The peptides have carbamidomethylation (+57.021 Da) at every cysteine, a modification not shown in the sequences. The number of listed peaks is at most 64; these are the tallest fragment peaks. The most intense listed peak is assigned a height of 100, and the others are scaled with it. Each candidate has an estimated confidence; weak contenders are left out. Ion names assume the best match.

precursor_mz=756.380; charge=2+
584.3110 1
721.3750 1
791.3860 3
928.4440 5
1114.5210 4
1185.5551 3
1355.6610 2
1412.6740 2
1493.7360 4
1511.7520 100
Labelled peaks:
- 791.3860: y7
- 928.4440: y8 +H
- 1114.5210: y9 +W
- 1185.5551: y10 +A
- 1355.6610: y12 +GL
- 1412.6740: y13 +G
- 584.3110: b6
- 721.3750: b7 +H
- 1511.7520: precursor
Assignment: VGGLAWHTDDATLR, 90%
Chemical formula: C66H102N20O21; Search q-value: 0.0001; Protein: RRM domain-containing protein (PDIGIT_LOCUS2081, A0A9W4U7F3); Neutral mass: 1510.745 Da; Peptide ends: one end was not made by the enzyme; Order taken from the database: G3-L4, T8-R14

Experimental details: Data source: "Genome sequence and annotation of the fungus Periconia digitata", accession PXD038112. Species sampled: Periconia digitata. The digestion used trypsin. These spectra were measured on timsTOF Pro.